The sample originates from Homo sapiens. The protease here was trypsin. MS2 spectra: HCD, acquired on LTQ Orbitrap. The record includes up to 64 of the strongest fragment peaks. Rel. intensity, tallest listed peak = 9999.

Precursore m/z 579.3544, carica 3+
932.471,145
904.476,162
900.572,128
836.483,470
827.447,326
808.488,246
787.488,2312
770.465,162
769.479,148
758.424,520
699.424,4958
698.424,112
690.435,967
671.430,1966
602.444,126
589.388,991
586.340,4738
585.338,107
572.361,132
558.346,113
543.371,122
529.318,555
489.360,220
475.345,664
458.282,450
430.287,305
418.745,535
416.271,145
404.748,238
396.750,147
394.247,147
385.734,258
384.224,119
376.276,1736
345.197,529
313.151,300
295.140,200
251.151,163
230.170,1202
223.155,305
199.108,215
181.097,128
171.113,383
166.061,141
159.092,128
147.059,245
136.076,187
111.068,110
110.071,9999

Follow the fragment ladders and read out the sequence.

The precursor at m/z 579.3544 with charge 3+ has a neutral mass of 1735.041 Da.

The y ions, taken from the C-terminus, build up from water plus a proton (19.018):
y1 376.276: +357.258 = K(+229.16)
y2 475.345: +99.069 = V
y3 589.388: +114.043 = N
y4 690.435: +101.047 = T
y5 787.488: +97.053 = P
y6 900.572: +113.084 = L/I
Beyond the last y ion, up to the whole peptide (MH+): 835.48 = an unresolved gap

Starting from a proton (1.007), the b series reads from the N-terminus:
b1 345.197: +344.190 = D with the terminal +229.16
b2 458.282: +113.085 = L/I
b3 529.318: +71.036 = A
b4 586.340: +57.022 = G
b5 699.424: +113.084 = L/I
b6 836.483: +137.059 = H

Calculated mass 1735.040 Da; matched peptide (tmt)-DIAGIHLPTNVK(tmt). Note that the steps do not separate L from I.

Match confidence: near certain
Peak labels: [(110.071, "imm(H)"), (171.113, "internal-GI"), (181.097, "internal-PT-H2O"), (199.108, "internal-PT"), (223.155, "internal-IH-CO"), (230.170, "intact tag"), (251.151, "internal-IH"), (295.140, "internal-PTN-H2O"), (313.151, "internal-PTN"), (345.197, "b1"), (376.276, "y1"), (385.734, "y5-NH3++"), (394.247, "y5++"), (418.745, "b6++"), (430.287, "a2"), (458.282, "b2"), (475.345, "y2"), (529.318, "b3"), (558.346, "a4"), (572.361, "y3-NH3"), (586.340, "b4"), (589.388, "y3"), (671.430, "a5"), (690.435, "y4"), (699.424, "b5"), (769.479, "y5-H2O"), (770.465, "y5-NH3"), (787.488, "y5"), (808.488, "a6"), (836.483, "b6"), (900.572, "y6")]